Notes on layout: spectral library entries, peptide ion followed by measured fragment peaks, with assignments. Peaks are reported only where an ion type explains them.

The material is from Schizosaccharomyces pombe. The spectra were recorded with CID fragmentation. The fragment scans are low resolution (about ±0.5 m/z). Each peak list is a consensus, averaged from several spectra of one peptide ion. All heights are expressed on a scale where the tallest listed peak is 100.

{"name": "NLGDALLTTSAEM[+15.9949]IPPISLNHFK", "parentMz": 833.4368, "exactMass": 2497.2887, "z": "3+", "mzs": [1136.3, 958.2, 901.7, 667.7, 1014.9, 527.0, 1050.2, 1107.8, 745.4, 1052.6, 851.1, 1446.6, 757.1, 680.4, 567.3, 584.3, 1053.6, 721.6, 1447.6, 697.5, 746.4], "intensities": [100, 22, 16, 15, 13, 11, 10, 8, 6, 5, 4, 4, 4, 3, 3, 3, 2, 2, 2, 2, 2], "annotation": ["y21^2", "y17^2", "y16^2", "b13^2", "y18^2", "y9^2", "y19^2", "y20^2", "y6", "y9", "y15^2", "b14", "y13^2", "b7-NH3", "b6-NH3", "b6", "y9 M+1", "y12^2", "b14 M+1", "b7", "y6 M+1"]}
How sure: 99%

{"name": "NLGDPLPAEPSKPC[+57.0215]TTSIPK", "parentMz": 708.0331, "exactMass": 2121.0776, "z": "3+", "mzs": [948.2, 861.9, 757.0, 690.5, 672.7, 919.3, 608.6, 400.3, 228.2, 813.5, 593.3], "intensities": [100, 92, 18, 11, 11, 11, 6, 5, 3, 2, 2], "annotation": ["y18^2", "y16^2", "y14^2", "b7-NH3", "y12^2", "y17^2", "y11^2", "b4", "b2", "y15^2", "b6-NH3"]}
How sure: 99%